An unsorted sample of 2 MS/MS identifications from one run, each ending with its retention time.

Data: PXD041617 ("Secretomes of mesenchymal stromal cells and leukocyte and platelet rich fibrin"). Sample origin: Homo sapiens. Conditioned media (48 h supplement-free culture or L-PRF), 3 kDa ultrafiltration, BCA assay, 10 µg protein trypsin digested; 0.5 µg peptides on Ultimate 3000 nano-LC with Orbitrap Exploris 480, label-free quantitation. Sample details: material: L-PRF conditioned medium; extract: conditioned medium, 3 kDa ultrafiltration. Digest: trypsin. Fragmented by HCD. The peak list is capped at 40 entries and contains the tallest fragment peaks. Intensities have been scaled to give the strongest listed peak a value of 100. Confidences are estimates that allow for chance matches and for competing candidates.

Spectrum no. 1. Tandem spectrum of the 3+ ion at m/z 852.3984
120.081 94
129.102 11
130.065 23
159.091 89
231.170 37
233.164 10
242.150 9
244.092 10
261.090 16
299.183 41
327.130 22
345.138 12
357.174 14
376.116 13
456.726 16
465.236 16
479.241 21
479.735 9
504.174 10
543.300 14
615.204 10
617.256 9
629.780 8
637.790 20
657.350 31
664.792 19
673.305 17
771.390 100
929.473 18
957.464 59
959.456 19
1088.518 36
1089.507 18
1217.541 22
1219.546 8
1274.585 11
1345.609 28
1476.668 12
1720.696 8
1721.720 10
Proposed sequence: RAAPFNNWMEGAMEDLQDTFIV
Conf.: very high
Fragment matches: imm(F) at 120.081 | imm(W) at 159.091 | y2 at 231.170 | internal-LQ at 242.150 | internal-QD at 244.092 | internal-ME at 261.090 | b3 at 299.183 | internal-QDT-H2O at 327.130 | internal-QDT at 345.138 | internal-DLQ at 357.174 | internal-MED at 376.116 | b8 2+ at 479.241 | b5 at 543.300 | b11 2+ at 637.790 | b6 at 657.350 | b12-NH3 2+ at 664.792 | b12 2+ at 673.305 | b7 at 771.390 | a8 at 929.473 | b8 at 957.464 | b9 at 1088.518 | b10 at 1217.541 | b21 2+ at 1219.546 | b11 at 1274.585 | b12 at 1345.609 | b13 at 1476.668 | b15 at 1720.696
Retention time: 165.2 min

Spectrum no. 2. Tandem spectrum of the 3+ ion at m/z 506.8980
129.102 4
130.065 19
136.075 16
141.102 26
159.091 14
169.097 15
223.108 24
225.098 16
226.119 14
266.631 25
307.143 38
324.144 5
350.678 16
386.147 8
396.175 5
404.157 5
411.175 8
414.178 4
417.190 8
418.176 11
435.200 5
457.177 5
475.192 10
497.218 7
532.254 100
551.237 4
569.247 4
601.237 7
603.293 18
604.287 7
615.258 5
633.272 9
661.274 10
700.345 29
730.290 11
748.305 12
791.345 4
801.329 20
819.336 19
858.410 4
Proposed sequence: SYSHWSAPAPQC(cam)K
Conf.: very high
Fragment matches: y1-H2O at 129.102 | imm(Y) at 136.075 | internal-AP-CO at 141.102 | imm(W) at 159.091 | internal-AP at 169.097 | a2 at 223.108 | internal-SH at 225.098 | internal-PQ at 226.119 | y4 2+ at 266.631 | y2 at 307.143 | internal-HW at 324.144 | y6 2+ at 350.678 | internal-PQC(cam) at 386.147 | internal-SHW at 411.175 | y3-H2O at 417.190 | y3-NH3 at 418.176 | y3 at 435.200 | b4-H2O at 457.177 | b4 at 475.192 | y4 at 532.254 | y5 at 603.293 | b5 at 661.274 | y6 at 700.345 | b6-H2O at 730.290 | b6 at 748.305 | a7 at 791.345 | b7-H2O at 801.329 | b7 at 819.336 | y8 at 858.410
Retention time: 29.0 min